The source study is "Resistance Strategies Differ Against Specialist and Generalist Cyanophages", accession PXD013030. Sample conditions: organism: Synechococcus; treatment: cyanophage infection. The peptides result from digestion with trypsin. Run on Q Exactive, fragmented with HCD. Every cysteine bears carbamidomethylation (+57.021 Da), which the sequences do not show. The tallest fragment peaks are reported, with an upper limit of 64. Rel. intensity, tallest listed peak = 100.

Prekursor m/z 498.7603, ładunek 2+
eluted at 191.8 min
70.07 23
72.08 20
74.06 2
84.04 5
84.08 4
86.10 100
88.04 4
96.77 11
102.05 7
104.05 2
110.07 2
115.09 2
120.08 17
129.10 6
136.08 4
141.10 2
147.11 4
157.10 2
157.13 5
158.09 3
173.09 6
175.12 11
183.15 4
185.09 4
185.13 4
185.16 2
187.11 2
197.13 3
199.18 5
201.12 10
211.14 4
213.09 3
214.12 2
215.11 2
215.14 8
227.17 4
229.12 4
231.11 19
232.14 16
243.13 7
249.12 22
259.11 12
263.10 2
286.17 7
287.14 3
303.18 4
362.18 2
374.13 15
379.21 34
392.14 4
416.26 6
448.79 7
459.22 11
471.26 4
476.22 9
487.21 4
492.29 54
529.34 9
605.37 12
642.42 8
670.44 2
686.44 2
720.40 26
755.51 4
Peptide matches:
1. EFDILFGR (confidence 95%)
Elemental formula: C47H69N11O13; Monoisotopic mass: 995.5076 Da; Share of listed intensity explained: 62%; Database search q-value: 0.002
Assigned peaks: 84.04: immonium E-H2O, 86.10: immonium L/I, 88.04: immonium D, 102.05: a1, 120.08: immonium F, 158.09: y1-NH3, 175.12: y1, 199.18: int. IL-CO, 201.12: int. DI-CO, 215.11: y2-NH3, 227.17: int. IL, 229.12: int. DI, 232.14: y2, 249.12: a2, 259.11: b2-H2O, 263.10: int. FD, 362.18: y3-NH3, 374.13: b3-H2O, 379.21: y3, 392.14: b3, 487.21: b4-H2O, 492.29: y4, 605.37: y5, 720.40: y6